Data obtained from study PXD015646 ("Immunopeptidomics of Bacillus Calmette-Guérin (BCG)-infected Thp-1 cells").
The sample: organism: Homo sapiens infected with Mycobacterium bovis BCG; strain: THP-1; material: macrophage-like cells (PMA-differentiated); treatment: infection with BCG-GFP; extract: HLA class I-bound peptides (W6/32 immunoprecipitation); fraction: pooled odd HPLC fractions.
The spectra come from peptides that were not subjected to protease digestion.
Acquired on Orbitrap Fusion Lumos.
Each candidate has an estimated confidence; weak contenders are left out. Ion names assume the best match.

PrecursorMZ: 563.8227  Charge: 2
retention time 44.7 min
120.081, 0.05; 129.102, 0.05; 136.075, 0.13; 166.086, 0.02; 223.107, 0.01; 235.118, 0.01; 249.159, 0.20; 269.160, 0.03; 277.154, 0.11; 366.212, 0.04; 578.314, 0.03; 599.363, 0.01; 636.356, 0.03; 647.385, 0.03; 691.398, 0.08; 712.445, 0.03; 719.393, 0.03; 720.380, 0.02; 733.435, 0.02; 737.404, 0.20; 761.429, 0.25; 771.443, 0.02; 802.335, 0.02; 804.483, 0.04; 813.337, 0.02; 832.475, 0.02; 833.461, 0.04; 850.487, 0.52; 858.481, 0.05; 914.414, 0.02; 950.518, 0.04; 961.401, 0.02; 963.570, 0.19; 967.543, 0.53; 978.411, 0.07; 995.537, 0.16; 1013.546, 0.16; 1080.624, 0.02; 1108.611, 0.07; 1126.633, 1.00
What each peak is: 269.160 is y2, 366.212 is y3, 636.356 is y5, 737.404 is y6, 850.487 is y7, 963.570 is y8, 277.154 is b2, 647.385 is b5, 761.429 is b6, 858.481 is b7, 995.537 is b8, 719.393 is y6-H2O, 720.380 is y6-NH3, 832.475 is y7-H2O, 833.461 is y7-NH3, 249.159 is a2, 733.435 is a6, 967.543 is a8, 1126.633 is precursor, 235.118 is internal-PH, 136.075 is imm(Y)
Call: YLLTRNPHL
Certainty: 99%
Not ruled out: none close
Elemental formula: C52H83N15O13
Matched intensity: 83%
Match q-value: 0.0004
Protein match: NADP-dependent malic enzyme (ME1, P48163)
Location: 16-24
Neutral mass: 1125.631 Da